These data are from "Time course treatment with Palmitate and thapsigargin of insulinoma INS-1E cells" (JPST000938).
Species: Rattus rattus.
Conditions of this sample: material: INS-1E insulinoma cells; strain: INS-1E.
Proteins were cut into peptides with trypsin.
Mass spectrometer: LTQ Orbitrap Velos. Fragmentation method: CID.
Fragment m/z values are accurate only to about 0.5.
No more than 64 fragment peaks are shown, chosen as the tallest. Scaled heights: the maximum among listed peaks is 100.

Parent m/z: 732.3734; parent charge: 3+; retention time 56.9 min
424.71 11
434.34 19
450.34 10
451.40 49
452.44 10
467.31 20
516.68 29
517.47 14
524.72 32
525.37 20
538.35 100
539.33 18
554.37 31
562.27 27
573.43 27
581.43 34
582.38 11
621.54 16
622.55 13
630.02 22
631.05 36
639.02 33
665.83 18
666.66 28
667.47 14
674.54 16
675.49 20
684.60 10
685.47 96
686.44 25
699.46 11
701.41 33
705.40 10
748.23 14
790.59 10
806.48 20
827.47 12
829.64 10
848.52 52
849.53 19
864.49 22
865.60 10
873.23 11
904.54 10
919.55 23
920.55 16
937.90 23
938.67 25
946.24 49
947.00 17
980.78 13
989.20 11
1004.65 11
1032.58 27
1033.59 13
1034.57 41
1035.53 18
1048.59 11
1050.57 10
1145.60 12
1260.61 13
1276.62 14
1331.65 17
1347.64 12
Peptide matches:
- (+304.21)-EQLDNQLDAYM(+31.99)SK(+304.21) (prob. 90%)
Formula: C79[13C]14H151N23[15N]2O33S | Share of listed intensity explained: 37% | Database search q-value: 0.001 | Precursor neutral mass: 2194.098 Da | Stretches of unproven order: none
Fragment annotation: b1+ at 434.34; y1+ at 451.40; y1+ M+1 at 452.44; y2+ at 538.35; y2+ M+1 at 539.33; b2+ at 562.27; b7++ or y7-H2O++ at 573.43; b8++ at 631.05; b9++ at 666.66; b3+ at 675.49; y3+ at 701.41; b10++ at 748.23; b4+ at 790.59; b11++ at 829.64; y4+ at 864.49; y4+ M+1 at 865.60; b5+ at 904.54; b6+ at 1032.58; b6+ M+1 at 1033.59; y6+ at 1050.57; b7+ at 1145.60; b8+ at 1260.61; b9+ at 1331.65